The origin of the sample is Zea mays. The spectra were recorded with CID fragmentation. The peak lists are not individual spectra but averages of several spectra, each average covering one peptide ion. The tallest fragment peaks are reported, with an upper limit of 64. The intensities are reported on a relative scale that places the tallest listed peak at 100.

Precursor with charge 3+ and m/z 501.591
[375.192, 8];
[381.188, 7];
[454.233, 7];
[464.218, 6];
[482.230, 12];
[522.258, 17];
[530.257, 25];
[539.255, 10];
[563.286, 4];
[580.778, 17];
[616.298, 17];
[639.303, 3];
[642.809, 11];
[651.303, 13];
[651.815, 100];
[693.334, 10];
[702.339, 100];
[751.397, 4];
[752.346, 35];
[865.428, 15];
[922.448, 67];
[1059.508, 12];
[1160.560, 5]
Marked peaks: 375.192 = y3, 522.258 = y4, 651.303 = y5, 752.346 = y6, 865.428 = y7, 922.448 = y8, 1059.508 = y9, 530.257 = y9 2+, 1160.560 = y10, 580.778 = y10 2+, 616.298 = y11 2+, 651.815 = y12 2+, 702.339 = y13 2+, 751.397 = b8, 642.809 = y12-H2O 2+, 693.334 = y13-H2O 2+, 563.286 = b6-H2O, 381.188 = int. AATH
Peptide call: VTAATHGLTEFAER
Estimated probability: 0.99
Modified residues: none
Monoisotopic mass: 1501.7525 Da
Stretches of unproven order: A12-R14